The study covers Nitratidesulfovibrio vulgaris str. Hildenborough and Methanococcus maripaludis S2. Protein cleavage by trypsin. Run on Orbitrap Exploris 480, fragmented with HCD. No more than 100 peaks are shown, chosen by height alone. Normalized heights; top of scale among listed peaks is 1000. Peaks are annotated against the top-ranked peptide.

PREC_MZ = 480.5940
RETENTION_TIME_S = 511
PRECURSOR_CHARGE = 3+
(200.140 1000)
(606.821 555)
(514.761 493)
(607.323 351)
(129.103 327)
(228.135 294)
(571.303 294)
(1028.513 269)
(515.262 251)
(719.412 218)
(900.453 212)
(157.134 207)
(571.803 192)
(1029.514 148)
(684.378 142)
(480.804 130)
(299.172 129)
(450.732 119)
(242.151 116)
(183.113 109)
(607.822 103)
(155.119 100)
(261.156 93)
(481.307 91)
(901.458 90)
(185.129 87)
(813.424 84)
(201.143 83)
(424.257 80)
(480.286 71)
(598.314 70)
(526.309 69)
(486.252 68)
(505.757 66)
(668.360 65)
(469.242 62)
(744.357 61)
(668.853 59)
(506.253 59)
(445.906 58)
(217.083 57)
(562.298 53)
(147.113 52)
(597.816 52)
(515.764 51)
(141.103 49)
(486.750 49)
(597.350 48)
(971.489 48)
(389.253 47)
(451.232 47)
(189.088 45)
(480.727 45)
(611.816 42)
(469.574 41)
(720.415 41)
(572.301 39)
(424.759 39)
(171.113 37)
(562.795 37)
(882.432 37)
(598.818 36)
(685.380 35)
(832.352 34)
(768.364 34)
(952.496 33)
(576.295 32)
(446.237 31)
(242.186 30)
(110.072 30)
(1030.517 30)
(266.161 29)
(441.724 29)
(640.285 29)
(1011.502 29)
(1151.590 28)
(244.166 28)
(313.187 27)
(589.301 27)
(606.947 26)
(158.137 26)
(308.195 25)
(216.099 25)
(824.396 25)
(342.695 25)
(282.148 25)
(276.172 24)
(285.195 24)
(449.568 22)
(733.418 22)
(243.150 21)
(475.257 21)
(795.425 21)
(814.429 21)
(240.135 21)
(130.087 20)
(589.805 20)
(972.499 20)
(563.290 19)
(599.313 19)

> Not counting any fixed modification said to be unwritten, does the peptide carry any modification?
Nope.

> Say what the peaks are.
147.113 (y1 +K), 261.156 (y2 +N), 389.253 (y3 +K), 526.309 (y4 +H), 597.350 (y5 +A), 684.378 (y6 +S), 342.695 (y6^2), 813.424 (y7 +E), 900.453 (y8 +S), 450.732 (y8^2), 971.489 (y9 +A), 486.252 (y9^2), 1028.513 (y10 +G), 514.761 (y10^2), 571.303 (y11^2 +L), 606.821 (y12^2 +A), 228.135 (b2 +NI), 299.172 (b3 +A), 129.103 (y1-18), 130.087 (y1-17), 882.432 (y8-18), 441.724 (y8-18^2), 1011.502 (y10-17), 505.757 (y10-18^2), 562.298 (y11-18^2), 597.816 (y12-18^2), 598.314 (y12-17^2), 282.148 (b3-17), 200.140 (a2), 157.134 (int(IA-28)), 171.113 (int(LG)), 185.129 (int(IA)), 189.088 (int(SE-28)), 216.099 (int(GAS)), 217.083 (int(SE)), 242.151 (int(ALG)), 266.161 (int(HK)), 313.187 (int(ALGA)), 110.072 (H immonium), 158.137 (int(IA-28) 13C), 201.143 (a2 13C), 451.232 (y8^2 13C), 486.750 (y9^2 13C), 515.262 (y10^2 13C), 515.764 (y10^2 13C2), 571.803 (y11^2 13C), 572.301 (y11^2 13C2), 598.818 (y12-17^2 13C), 607.323 (y12^2 13C), 607.822 (y12^2 13C2), 685.380 (y6 13C), 814.429 (y7 13C), 901.458 (y8 13C), 972.499 (y9 13C), 1029.514 (y10 13C), 1030.517 (y10 13C2)

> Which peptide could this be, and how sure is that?
* NIALGASESAHKNK: very high

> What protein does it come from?
Small ribosomal subunit protein uS7 (rps7, Q6LXI3, Methanococcus maripaludis), residues 136 to 149.

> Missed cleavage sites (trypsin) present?
Total missed: 1 (after K12).

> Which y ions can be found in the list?
y1, y2, y3, y4, y5, y6, y7, y8, y9, y10, y11 and y12.